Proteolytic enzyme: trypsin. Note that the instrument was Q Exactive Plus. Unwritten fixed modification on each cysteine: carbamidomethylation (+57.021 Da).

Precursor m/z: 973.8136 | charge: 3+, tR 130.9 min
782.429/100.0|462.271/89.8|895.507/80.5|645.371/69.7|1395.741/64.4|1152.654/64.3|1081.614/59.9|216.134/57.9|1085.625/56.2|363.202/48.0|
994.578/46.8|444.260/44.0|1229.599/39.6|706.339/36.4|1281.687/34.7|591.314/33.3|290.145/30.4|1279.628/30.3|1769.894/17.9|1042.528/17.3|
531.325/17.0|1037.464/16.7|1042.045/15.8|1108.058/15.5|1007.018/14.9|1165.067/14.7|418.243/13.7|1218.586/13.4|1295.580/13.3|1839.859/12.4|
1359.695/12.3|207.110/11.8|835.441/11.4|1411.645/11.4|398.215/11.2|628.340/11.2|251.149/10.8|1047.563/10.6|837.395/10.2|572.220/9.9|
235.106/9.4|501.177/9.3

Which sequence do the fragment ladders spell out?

Precursor neutral mass is 2918.419 Da (m/z 973.8136, charge state 3+).

From a start of water plus a proton (19.018), the y ions read from the C-terminal end:
y2 290.145: +271.127 = a gap consistent with D + R
y3 418.243: +128.098 = K
y4 531.325: +113.082 = L/I
y5 645.371: +114.046 = N
y6 782.429: +137.058 = H
y7 895.507: +113.078 = L/I
y8 994.578: +99.071 = V
y9 1081.614: +87.036 = S
y10 1152.654: +71.040 = A
y11 1281.687: +129.033 = E
y12 1395.741: +114.054 = N
y? 1769.894: +374.153 = a stretch of undetermined residues
End of the y ladder to MH+: 1149.53 = a stretch of undetermined residues

Stepping through the b ions from the N-terminus, beginning from a proton (1.007):
b2 235.106: +234.099 = a gap consistent with A + Y, or F + S, or H + P
b3 363.202: +128.096 = K
b4 462.271: +99.069 = V
b5 591.314: +129.043 = E
b6 706.339: +115.025 = D
b7 837.395: +131.056 = M
b9 1037.464: +200.069 = a gap consistent with A + E
b? 1411.645: +374.181 = a stretch of undetermined residues

Between the cleavages of b 1037.464 and y 1769.894, by the precursor mass: 113.08 = L/I
Between the cleavages of b 1411.645 and y 1769.894, by the precursor mass: 261.11 = a gap consistent with F + N
Between the cleavages of b 1411.645 and y 1395.741, by the precursor mass: 113.05 = L/I

The steps fix {234.099}KVEDM{200.069}L{261.11}LNEASVLHNLK{271.127}, where a mass stands for residues that they leave open. Read L as L or I.

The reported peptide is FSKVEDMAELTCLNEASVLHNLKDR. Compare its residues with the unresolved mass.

FS weighs 234.100, for the gap of 234.099.
AE weighs 200.080, for the gap of 200.069.
TC(+57.02) weighs 261.078, for the gap of 261.11.
DR weighs 271.128, for the gap of 271.127.
Total: 2918.427 Da calculated, 2918.419 Da from the precursor.

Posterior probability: 0.99
Assignments: 782.429 y6, 462.271 b4, 895.507 y7, 645.371 y5, 1395.741 y12, 1152.654 y10, 1081.614 y9, 216.134 SK internal, 363.202 b3, 994.578 y8, 444.260 b4-H2O, 1229.599 y21++, 706.339 b6, 1281.687 y11, 591.314 b5, 290.145 y2, 1769.894 y15, 531.325 y4, 1037.464 b9, 1042.045 y18++, 1165.067 y20++, 418.243 y3, 207.110 a2, 1411.645 b12, 628.340 y5-NH3, 251.149 LH internal, 837.395 b7, 235.106 b2